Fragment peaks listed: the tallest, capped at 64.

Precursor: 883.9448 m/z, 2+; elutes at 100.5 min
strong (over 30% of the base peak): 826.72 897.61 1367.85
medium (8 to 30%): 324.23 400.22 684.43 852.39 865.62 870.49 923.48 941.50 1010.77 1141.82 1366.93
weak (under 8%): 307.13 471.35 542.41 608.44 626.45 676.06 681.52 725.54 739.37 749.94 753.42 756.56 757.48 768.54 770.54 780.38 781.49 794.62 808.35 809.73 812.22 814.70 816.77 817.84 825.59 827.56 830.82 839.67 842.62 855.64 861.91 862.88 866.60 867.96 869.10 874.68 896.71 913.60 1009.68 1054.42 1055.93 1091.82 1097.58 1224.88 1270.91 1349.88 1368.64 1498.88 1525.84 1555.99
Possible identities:
  GGPGMPEMLAPTSSIVGR[Label:13C(6)15N(4)], 0.99
Intensity explained: 72% | Bonds covered: 10 of 17 | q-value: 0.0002 | Neutral mass: 1765.875 Da | Order taken from the database: G2-P3, P11-V16, G17-R18
Labelled peaks: 1367.85 y13, 826.72 y8, 897.61 y9, 1010.77 y10, 400.22 b5, 684.43 y13^2, 852.39 b9-H2O, 941.50 b10, 324.23 y3-NH3, 870.49 b9, 923.48 b10-H2O, 1141.82 y11, 757.48 b8, 827.56 y8 13C, 1270.91 y12, 608.44 b7-H2O, 739.37 b8-H2O, 855.64 y17^2, 1525.84 b16, 1555.99 y15, 626.45 b7, 913.60 a10, 1349.88 y13-H2O, 1498.88 y14

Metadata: This one is from Staphylococcus aureus subsp. aureus str. Newman. The protease here was trypsin. The spectra were recorded with CID fragmentation. The fragment scans are low resolution (about ±0.5 m/z).